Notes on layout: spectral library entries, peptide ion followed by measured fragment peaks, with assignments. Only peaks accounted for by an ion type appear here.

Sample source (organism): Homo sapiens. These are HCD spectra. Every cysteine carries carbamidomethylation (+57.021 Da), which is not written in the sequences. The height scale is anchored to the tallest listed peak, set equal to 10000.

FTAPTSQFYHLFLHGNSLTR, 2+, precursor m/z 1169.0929
1009.515 (10000) [y17^2] 784.404 (7073) [y7] 1044.556 (6901) [y9] 1294.695 (6901) [y11] 647.345 (6712) [y6]
1045.542 (6712) [y18^2 M+1] 897.488 (4822) [y8] 1157.639 (4720) [y10] 1457.761 (4312) [y12] 231.112 (3058) [b2-H2O]
1045.031 (2987) [y18^2] 1160.083 (2559) [prec-H2O^2] 1604.831 (2486) [y13] 175.119 (2246) [y1] 1180.540 (2050) [b10]
1293.619 (1932) [b11] 1440.697 (1771) [b12] 1001.003 (1619) [y17-NH3^2] 302.149 (1602) [b3-H2O] 910.467 (1597) [y15^2]
414.196 (1582) [internal-PTSQ] 120.081 (1423) [immonium F] 1553.785 (1303) [b13] 276.165 (1175) [y2] 1000.510 (925) [y17-H2O^2]
590.325 (899) [y5] 1690.838 (897) [b14] 1152.548 (893) [a10] 561.267 (884) [internal-PTSQF] 199.107 (870) [internal-PT]
862.410 (864) [b8-H2O] 2018.027 (845) [y17] 476.279 (808) [y4] 1732.861 (800) [y14] 1036.526 (783) [y18-NH3^2]
221.128 (649) [a2] 389.249 (642) [y3] 715.338 (642) [b7-H2O] 110.071 (629) [immonium H] 249.122 (627) [b2]
1265.628 (609) [a11] 1819.931 (607) [y15] 587.280 (600) [b6-H2O] 858.442 (592) [y14-NH3^2] 733.352 (578) [b7]
1095.556 (574) [y19^2] 802.914 (535) [y13^2] 880.428 (518) [b8] 171.112 (517) [internal-PT-CO] 1920.974 (515) [y16]
Assignment confidence: secure